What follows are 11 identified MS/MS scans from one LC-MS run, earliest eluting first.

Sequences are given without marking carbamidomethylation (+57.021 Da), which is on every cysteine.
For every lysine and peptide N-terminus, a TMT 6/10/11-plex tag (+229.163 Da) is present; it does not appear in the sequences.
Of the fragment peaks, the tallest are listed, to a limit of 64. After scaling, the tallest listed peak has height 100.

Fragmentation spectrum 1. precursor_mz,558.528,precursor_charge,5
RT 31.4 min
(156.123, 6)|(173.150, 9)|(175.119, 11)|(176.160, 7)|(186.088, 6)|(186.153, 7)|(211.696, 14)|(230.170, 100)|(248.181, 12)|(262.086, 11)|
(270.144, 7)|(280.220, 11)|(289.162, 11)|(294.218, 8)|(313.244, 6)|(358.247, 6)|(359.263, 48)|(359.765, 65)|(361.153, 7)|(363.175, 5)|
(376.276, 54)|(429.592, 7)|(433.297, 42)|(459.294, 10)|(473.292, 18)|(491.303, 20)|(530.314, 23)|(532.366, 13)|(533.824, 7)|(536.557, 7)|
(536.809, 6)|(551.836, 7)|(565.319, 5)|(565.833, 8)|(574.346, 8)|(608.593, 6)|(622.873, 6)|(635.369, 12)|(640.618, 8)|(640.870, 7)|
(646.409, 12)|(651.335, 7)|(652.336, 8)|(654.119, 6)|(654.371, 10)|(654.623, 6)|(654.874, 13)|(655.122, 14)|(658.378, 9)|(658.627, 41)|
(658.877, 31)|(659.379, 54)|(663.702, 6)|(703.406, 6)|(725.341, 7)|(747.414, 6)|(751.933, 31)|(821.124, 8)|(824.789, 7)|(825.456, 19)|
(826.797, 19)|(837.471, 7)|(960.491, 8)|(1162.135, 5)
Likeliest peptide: KQTENARPSGEKENVGK (99%)
Modified residues: only the fixed ones
Protein's organism: Mus musculus
Assigned peaks: 230.170: whole tag, 294.218: b1++, 358.247: b2++, 376.276: y1, 429.592: b7+++, 433.297: y2, 473.292: b4++, 530.314: b5++, 532.366: y3, 565.833: b6++, 622.873: y7-NH3++, 635.369: b7-NH3++, 646.409: y4, 703.406: y9++, 751.933: y10++

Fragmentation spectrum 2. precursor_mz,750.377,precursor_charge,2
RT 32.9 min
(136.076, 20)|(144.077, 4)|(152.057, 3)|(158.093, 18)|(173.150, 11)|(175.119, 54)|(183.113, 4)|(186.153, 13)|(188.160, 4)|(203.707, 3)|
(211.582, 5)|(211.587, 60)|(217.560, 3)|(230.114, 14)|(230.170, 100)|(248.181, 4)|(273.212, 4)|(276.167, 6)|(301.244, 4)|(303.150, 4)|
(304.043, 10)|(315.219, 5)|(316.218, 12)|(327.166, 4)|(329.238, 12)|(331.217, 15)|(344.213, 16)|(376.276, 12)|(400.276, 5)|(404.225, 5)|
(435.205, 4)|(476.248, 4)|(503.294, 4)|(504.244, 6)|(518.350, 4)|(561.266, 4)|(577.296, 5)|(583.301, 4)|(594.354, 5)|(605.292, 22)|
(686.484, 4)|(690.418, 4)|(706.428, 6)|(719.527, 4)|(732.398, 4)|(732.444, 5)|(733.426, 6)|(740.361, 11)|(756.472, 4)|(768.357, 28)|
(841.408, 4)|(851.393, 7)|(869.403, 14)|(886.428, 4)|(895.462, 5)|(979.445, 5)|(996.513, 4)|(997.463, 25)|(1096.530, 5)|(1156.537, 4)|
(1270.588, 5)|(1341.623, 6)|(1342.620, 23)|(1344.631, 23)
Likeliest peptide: NCTYTQVQTR (99%)
Modified residues: only the fixed ones
Assigned peaks: 136.076: imm Y, 158.093: y1-NH3, 175.119: y1, 230.170: whole tag, 276.167: y2, 316.218: a1, 344.213: b1, 404.225: y3, 476.248: a2, 503.294: y4, 504.244: b2, 577.296: a3, 605.292: b3, 732.398: y6, 740.361: a4, 768.357: b4, 841.408: a5, 851.393: b5-H2O, 869.403: b5, 895.462: y7, 979.445: b6-H2O, 996.513: y8, 997.463: b6, 1096.530: b7, 1156.537: y9

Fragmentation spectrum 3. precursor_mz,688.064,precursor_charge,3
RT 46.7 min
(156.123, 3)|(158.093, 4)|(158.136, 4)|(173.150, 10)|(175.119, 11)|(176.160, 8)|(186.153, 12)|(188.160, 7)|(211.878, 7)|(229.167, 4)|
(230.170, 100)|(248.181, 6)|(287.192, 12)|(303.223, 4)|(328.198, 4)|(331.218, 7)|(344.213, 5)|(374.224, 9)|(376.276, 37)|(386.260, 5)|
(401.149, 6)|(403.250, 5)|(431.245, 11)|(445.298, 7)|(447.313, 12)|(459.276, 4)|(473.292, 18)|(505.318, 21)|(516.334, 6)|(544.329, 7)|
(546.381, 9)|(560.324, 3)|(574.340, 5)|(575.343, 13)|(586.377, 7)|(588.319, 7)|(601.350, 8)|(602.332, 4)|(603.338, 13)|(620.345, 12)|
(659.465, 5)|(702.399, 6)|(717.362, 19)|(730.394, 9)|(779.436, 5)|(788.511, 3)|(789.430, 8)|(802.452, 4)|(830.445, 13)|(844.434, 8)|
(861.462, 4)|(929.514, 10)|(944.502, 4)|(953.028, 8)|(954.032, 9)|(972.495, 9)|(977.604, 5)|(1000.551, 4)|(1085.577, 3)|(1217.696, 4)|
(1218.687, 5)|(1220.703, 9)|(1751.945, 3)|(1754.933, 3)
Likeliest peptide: GGSLGENQIKDEK (99%)
Modified residues: only the fixed ones
Protein's organism: Mus musculus
Assigned peaks: 230.170: whole tag, 287.192: b1, 344.213: b2, 376.276: y1, 403.250: a3, 431.245: b3, 505.318: y2, 516.334: a4, 544.329: b4, 586.377: internal-IKD, 601.350: b5, 602.332: y3-H2O, 620.345: y3, 702.399: a6, 730.394: b6, 779.436: b11++, 844.434: b7, 944.502: a8, 972.495: b8, 977.604: y4, 1085.577: b9

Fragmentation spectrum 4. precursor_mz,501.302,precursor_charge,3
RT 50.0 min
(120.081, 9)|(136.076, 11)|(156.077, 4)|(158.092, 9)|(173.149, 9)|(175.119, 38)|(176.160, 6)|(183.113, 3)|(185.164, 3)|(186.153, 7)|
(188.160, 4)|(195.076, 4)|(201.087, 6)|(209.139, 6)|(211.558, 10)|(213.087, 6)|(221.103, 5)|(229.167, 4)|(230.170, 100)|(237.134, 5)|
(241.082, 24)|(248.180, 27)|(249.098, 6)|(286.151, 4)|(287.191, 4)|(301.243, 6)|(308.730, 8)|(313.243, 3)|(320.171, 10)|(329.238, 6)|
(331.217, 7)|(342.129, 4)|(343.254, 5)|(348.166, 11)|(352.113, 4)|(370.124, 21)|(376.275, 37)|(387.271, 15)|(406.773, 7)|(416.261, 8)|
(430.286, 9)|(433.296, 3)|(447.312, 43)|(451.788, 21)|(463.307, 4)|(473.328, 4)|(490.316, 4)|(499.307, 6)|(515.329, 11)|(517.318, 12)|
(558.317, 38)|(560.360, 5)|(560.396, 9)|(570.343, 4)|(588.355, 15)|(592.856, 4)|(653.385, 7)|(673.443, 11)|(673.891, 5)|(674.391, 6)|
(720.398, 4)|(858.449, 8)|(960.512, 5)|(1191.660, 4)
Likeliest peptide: GKPAMGDVLR (95%)
Modified residues: only the fixed ones
Protein's organism: Mus musculus
Assigned peaks: 158.092: y1-NH3, 175.119: y1, 230.170: whole tag, 287.191: b1, 387.271: y3, 406.773: b4++, 558.317: b7++, 858.449: y8
Probable co-eluting peptide: TVSAMQHVLQR (3+, m/z 500.28): 416.261: y3, 430.286: b2, 515.329: y4, 517.318: b3, 588.355: b4

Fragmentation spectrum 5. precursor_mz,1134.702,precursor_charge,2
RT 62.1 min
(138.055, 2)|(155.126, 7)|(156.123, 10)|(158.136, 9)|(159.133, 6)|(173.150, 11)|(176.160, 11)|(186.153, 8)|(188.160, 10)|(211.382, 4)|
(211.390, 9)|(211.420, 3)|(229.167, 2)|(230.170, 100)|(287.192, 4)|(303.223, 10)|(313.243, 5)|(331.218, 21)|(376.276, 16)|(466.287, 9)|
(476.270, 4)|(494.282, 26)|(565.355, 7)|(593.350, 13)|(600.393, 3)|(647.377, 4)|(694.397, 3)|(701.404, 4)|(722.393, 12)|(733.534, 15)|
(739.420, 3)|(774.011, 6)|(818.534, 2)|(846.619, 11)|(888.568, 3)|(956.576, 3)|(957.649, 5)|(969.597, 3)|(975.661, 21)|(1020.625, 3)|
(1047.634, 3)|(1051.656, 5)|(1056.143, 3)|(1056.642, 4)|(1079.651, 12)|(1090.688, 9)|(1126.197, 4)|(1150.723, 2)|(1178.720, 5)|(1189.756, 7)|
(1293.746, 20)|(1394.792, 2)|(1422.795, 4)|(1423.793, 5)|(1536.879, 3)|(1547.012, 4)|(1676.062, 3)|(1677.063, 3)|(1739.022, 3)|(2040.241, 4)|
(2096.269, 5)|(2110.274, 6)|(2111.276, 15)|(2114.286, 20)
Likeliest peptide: TYVEKVDELKK (99%)
Modified residues: only the fixed ones
Protein's organism: Mus musculus
Assigned peaks: 230.170: whole tag, 303.223: a1, 331.218: b1, 376.276: y1, 466.287: a2, 476.270: b2-H2O, 494.282: b2, 565.355: a3, 593.350: b3, 600.393: internal-ELK, 647.377: b7++, 694.397: a4, 701.404: internal-EKVD, 722.393: b4, 733.534: y2, 774.011: y7++, 846.619: y3, 957.649: y4-H2O, 969.597: y10++, 975.661: y4, 1051.656: a5, 1079.651: b5, 1090.688: y5, 1126.197: parent-NH3++, 1150.723: a6, 1178.720: b6, 1189.756: y6, 1293.746: b7, 1394.792: a8, 1422.795: b8, 1423.793: b8 isotope, 1547.012: y7, 1676.062: y8, 1677.063: y8 isotope

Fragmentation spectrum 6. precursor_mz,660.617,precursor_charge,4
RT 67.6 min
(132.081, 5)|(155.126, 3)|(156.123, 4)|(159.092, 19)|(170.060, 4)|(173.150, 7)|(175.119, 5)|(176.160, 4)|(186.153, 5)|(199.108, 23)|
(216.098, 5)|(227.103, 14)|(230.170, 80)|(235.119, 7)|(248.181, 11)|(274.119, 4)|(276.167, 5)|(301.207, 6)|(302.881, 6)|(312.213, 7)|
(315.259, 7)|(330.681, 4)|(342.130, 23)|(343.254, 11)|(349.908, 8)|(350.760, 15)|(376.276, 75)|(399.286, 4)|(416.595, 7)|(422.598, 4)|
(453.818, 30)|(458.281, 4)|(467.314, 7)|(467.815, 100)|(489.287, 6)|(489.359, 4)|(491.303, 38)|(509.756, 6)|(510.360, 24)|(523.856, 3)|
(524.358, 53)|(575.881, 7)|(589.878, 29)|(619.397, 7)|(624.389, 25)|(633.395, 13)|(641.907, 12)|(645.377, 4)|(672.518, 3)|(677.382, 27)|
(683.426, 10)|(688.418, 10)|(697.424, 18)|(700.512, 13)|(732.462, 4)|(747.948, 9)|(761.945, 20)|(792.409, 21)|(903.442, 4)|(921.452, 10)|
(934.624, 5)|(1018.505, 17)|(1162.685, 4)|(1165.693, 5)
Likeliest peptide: IKPHLMSQEVPEDWDK (99%)
Modified residues: only the fixed ones
Protein's organism: Mus musculus
Assigned peaks: 159.092: imm W, 199.108: internal-PE-CO, 216.098: internal-SQ, 227.103: internal-PE, 230.170: whole tag, 235.119: internal-PH, 312.213: b4+++, 315.259: a1, 330.681: y3-NH3++, 342.130: internal-PED, 343.254: b1, 349.908: b5+++, 350.760: b2++, 376.276: y1, 399.286: b3++, 422.598: b7+++, 467.815: b4++, 491.303: y2, 509.756: y6++, 524.358: b5++, 589.878: b6++, 624.389: b7-H2O++, 633.395: b7++, 672.518: a2, 677.382: y3, 688.418: b8-H2O++, 697.424: b8++, 700.512: b2, 761.945: b9++, 792.409: y4, 903.442: y5-H2O, 921.452: y5, 934.624: b4, 1018.505: y6

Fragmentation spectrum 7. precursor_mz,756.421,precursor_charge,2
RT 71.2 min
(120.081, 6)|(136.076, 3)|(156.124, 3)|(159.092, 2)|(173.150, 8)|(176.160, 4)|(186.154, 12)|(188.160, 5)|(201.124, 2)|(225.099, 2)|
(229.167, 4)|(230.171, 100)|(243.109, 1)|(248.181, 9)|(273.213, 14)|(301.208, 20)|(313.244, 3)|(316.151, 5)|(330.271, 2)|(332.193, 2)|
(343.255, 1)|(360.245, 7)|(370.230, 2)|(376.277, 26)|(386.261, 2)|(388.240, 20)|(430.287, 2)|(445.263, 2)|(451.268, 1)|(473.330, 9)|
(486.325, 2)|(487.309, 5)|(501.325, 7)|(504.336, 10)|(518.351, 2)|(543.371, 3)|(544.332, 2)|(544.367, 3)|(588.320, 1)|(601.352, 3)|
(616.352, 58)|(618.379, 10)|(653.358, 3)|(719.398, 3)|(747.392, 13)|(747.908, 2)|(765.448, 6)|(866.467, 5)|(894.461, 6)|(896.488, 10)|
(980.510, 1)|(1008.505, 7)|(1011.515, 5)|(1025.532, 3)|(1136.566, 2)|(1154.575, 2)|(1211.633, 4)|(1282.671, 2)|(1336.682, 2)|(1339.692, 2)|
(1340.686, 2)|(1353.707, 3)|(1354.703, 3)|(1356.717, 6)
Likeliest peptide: ASLDMFNQK (99%)
Modified residues: only the fixed ones
Protein's organism: Mus musculus
Assigned peaks: 120.081: imm F, 201.124: internal-SL, 230.171: whole tag, 243.109: internal-NQ, 273.213: a1, 301.208: b1, 316.151: internal-SLD, 360.245: a2, 370.230: b2-H2O, 376.277: y1, 388.240: b2, 473.330: a3, 486.325: y2-H2O, 487.309: y2-NH3, 501.325: b3, 504.336: y2, 601.352: y3-NH3, 616.352: b4, 618.379: y3, 719.398: a5, 747.392: b5, 747.908: parent-NH3++, 765.448: y4, 866.467: a6, 894.461: b6, 896.488: y5, 980.510: a7, 1008.505: b7, 1011.515: y6, 1136.566: b8, 1211.633: y8

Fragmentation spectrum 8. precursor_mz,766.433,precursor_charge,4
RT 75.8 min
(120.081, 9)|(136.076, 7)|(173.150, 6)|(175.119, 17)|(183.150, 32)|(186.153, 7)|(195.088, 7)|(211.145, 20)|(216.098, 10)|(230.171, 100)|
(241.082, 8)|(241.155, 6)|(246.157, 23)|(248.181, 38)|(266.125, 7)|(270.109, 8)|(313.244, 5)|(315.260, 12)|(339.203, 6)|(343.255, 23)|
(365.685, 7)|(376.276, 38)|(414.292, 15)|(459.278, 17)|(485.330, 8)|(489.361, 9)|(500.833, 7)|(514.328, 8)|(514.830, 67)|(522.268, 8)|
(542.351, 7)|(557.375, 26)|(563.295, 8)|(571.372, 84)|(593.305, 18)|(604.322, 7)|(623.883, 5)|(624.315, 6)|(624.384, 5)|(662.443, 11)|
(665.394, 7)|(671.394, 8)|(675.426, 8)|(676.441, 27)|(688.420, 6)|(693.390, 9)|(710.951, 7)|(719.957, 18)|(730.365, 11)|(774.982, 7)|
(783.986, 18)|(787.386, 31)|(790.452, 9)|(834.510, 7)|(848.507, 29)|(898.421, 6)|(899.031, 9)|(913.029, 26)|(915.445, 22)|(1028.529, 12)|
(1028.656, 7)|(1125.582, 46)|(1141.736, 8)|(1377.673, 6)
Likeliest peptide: IAAGEKIPLSQEEIPLQGHAFEAR (99%)
Modified residues: only the fixed ones
Protein's organism: Mus musculus
Assigned peaks: 120.081: imm F, 175.119: y1, 183.150: internal-IP-CO, 195.088: internal-GH, 211.145: internal-IP, 216.098: internal-SQ, 230.171: whole tag, 246.157: y2, 266.125: internal-GHA, 315.260: a1, 339.203: internal-PLQ, 343.255: b1, 365.685: y6++, 414.292: b2, 485.330: b3, 514.830: b6++, 522.268: y4, 542.351: b4, 563.295: y10++, 571.372: b7++, 593.305: y5, 604.322: internal-PLQGHA, 671.394: b5, 676.441: b9++, 710.951: b10-H2O++, 719.957: b10++, 730.365: y6, 774.982: b11-H2O++, 783.986: b11++, 787.386: y7, 848.507: b12++, 898.421: y8-NH3, 913.029: b13++, 915.445: y8, 1028.529: y9, 1028.656: b6, 1125.582: y10, 1141.736: b7

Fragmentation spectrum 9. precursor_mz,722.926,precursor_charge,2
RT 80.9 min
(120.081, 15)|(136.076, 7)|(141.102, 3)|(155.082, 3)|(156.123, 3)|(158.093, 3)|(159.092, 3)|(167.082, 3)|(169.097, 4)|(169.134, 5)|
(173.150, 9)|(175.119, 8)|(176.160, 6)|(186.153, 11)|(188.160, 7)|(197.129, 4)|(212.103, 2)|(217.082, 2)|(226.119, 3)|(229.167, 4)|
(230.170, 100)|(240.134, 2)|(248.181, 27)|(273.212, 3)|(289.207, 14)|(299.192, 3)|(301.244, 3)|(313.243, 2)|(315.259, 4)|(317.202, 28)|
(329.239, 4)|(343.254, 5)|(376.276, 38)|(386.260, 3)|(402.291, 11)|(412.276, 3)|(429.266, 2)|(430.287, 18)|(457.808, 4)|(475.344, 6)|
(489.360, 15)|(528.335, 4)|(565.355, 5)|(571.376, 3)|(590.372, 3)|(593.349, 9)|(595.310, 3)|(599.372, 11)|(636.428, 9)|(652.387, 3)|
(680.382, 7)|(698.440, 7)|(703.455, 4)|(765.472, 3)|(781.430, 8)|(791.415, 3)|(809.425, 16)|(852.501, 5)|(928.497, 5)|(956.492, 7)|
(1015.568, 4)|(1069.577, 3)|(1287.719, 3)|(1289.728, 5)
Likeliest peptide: SIYSEFLK (99%)
Modified residues: only the fixed ones
Protein's organism: Mus musculus
Assigned peaks: 120.081: imm F, 136.076: imm Y, 217.082: internal-SE, 230.170: whole tag, 289.207: a1, 317.202: b1, 376.276: y1, 402.291: a2, 412.276: b2-H2O, 430.287: b2, 489.360: y2, 565.355: a3, 593.349: b3, 636.428: y3, 652.387: a4, 680.382: b4, 765.472: y4, 781.430: a5, 791.415: b5-H2O, 809.425: b5, 852.501: y5, 928.497: a6, 956.492: b6, 1015.568: y6, 1069.577: b7

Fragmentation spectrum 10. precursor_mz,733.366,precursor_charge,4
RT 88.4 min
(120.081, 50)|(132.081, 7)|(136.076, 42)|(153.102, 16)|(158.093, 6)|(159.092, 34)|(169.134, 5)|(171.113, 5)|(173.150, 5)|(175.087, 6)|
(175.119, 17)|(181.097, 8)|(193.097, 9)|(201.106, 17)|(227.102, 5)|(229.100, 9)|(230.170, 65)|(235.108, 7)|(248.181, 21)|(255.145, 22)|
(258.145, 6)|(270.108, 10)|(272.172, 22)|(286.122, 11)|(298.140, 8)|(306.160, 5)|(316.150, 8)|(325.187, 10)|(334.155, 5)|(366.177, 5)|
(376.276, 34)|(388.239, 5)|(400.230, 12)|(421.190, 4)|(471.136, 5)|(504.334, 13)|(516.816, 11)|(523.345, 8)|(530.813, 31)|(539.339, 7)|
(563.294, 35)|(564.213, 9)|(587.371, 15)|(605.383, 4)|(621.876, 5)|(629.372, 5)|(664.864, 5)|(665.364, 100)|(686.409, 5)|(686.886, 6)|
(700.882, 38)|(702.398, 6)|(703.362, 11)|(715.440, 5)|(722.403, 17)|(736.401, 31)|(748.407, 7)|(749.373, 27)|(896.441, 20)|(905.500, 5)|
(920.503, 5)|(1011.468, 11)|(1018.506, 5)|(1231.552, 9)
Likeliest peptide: GTWEKPGDAAPMGYDFWYQPR (99%)
Modified residues: only the fixed ones
Protein's organism: Mus musculus
Assigned peaks: 120.081: imm F, 136.076: imm Y, 158.093: y1-NH3, 159.092: imm W, 175.119: y1, 201.106: internal-PM-CO, 229.100: internal-PM, 230.170: whole tag, 255.145: y2-NH3, 270.108: internal-PGD, 272.172: y2, 286.122: internal-PMG, 306.160: internal-FW-CO, 334.155: internal-FW, 388.239: b2, 400.230: y3, 530.813: b5++, 563.294: y4, 564.213: internal-PMGYD, 665.364: b8++, 700.882: b9++, 703.362: b4, 736.401: b10++, 749.373: y5, 896.441: y6, 1011.468: y7, 1231.552: y9

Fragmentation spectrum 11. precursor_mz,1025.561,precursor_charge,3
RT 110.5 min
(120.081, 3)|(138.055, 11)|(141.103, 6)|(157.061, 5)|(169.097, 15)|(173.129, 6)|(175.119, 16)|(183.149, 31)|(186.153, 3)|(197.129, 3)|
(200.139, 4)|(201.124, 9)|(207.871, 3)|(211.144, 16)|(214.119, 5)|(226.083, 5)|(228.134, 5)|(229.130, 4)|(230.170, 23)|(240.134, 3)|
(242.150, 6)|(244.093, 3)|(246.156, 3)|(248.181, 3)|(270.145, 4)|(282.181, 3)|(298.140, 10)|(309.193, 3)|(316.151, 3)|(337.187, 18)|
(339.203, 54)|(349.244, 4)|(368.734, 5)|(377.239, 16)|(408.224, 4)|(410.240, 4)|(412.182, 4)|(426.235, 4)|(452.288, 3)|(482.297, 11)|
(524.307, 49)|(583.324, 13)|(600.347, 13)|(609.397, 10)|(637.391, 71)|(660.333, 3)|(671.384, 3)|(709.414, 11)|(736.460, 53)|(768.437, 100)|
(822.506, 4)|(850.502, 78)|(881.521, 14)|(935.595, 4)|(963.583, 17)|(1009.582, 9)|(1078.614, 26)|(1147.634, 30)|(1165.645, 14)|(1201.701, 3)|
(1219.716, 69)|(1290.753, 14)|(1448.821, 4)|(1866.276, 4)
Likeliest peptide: FFIVNIDSLSSSSSAAPIQIPAPASVAR (99%)
Modified residues: only the fixed ones
Protein's organism: Mus musculus
Assigned peaks: 120.081: imm F, 141.103: internal-AP-CO, 169.097: internal-AP, 173.129: internal-SL-CO, 175.119: y1, 183.149: internal-PI-CO, 200.139: internal-NI-CO, 201.124: internal-SL, 211.144: internal-PI, 214.119: internal-VN, 228.134: internal-NI, 229.130: y2-NH3, 230.170: whole tag, 240.134: internal-AAP, 242.150: internal-IQ, 246.156: y2, 282.181: internal-API, 298.140: internal-IDS-H2O, 316.151: internal-IDS, 337.187: internal-PAPA, 339.203: internal-PIQ, 349.244: a1, 377.239: b1, 410.240: internal-APIQ, 426.235: internal-PASVA, 452.288: internal-PIQI, 524.307: b2, 583.324: y6-NH3, 600.347: y6, 609.397: a3, 637.391: b3, 671.384: y7, 736.460: b4, 768.437: y8, 822.506: a5, 850.502: b5, 881.521: y9, 935.595: a6, 963.583: b6, 1009.582: y10, 1078.614: b7, 1147.634: b8-H2O, 1165.645: b8, 1201.701: y12-H2O, 1219.716: y12, 1290.753: y13, 1448.821: y15

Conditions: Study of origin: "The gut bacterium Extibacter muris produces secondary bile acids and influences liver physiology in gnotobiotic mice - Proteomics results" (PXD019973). The sample was obtained from Mus musculus. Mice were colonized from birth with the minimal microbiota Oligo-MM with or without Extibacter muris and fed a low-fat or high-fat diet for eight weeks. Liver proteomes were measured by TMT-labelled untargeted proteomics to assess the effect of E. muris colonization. The sample: material: liver. The peptides result from digestion with trypsin. The mass spectrometer used for acquisition was Q Exactive HF.